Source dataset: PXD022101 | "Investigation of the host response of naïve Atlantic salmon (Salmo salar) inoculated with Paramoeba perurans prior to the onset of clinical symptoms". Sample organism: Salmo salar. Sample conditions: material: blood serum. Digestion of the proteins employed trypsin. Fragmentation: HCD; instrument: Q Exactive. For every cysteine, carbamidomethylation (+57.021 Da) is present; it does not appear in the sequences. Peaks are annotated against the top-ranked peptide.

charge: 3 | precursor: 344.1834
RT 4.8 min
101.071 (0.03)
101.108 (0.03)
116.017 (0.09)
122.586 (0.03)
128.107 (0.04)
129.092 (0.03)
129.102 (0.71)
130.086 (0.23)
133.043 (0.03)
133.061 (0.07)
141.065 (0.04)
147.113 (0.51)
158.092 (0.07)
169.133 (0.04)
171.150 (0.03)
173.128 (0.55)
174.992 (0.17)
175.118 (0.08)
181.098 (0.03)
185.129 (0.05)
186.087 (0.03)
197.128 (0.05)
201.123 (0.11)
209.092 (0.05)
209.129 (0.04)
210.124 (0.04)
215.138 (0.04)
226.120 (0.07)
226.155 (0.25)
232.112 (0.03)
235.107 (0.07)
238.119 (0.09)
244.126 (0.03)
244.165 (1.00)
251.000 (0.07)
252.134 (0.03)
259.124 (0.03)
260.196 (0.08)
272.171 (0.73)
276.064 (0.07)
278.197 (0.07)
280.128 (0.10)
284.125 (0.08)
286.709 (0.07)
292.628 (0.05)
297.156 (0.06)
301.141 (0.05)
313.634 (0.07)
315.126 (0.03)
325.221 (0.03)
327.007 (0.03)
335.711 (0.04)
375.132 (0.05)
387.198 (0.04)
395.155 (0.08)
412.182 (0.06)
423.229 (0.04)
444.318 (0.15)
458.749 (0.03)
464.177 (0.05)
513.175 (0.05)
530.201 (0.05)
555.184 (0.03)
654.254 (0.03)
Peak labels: 147.11 y1 +K | 244.17 y2 +P | 122.59 y2²⁺ | 423.23 y7²⁺ | 458.75 y8²⁺ +A | 186.09 b2 +NA | 129.10 y1-H2O | 130.09 y1-NH3 | 226.16 y2-H2O | 325.22 y3-H2O | 297.16 b3-NH3 | 412.18 b4-NH3 | 158.09 a2 | 375.13 internal-DCV | 101.11 Imm-K | 133.04 Imm-C(cam)
Match: NAKDCVVPK - high, 98%
Calculated monoisotopic mass: 1029.5277 Da
Cleavages seen: 4 of 8
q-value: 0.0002
From protein: Fetuin B (fetub, A0A1S3KK24)
Organism: Salmo salar
Order taken from the database: K3-V7